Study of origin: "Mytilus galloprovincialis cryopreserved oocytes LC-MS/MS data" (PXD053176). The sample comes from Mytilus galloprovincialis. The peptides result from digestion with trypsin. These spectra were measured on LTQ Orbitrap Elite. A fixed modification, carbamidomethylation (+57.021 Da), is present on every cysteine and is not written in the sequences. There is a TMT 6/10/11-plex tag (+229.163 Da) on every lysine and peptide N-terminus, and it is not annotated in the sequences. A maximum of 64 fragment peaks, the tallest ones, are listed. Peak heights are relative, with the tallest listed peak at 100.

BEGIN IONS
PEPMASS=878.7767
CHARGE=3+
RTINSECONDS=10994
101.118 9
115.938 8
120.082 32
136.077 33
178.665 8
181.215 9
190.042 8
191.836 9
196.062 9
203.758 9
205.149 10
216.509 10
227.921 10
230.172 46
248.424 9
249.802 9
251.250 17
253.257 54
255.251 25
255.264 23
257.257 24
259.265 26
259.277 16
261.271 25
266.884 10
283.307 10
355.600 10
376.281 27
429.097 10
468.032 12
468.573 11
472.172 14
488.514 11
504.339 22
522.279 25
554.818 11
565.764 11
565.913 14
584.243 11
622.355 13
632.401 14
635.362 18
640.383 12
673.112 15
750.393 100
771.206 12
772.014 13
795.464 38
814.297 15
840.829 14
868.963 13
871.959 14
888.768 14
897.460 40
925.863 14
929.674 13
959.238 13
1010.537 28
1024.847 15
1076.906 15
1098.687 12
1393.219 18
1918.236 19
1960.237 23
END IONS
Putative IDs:
  EYLDFLDDGEDQGIYQQK, probability 0.90
Molecular formula: C112[13C]8H178N24[15N]2O40
Theoretical neutral mass: 2633.2903 Da
Precursor mass error: +6.8 ppm
Bonds covered: 9 of 17
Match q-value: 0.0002
From protein: DNA replication licensing factor MCM3 (MGAL_10B042590, A0A8B6H8E4)
Position in protein: 15-32
Species: Mytilus galloprovincialis
Neutral mass: 2633.308 Da
Order taken from the database: E1-Y2, D7-I14
Peak identities: [(376.281, "y1"), (504.339, "y2"), (632.401, "y3"), (795.464, "y4"), (522.279, "b2"), (635.362, "b3"), (750.393, "b4"), (897.460, "b5"), (1010.537, "b6"), (120.082, "imm F"), (136.077, "imm Y"), (230.172, "tag ion")]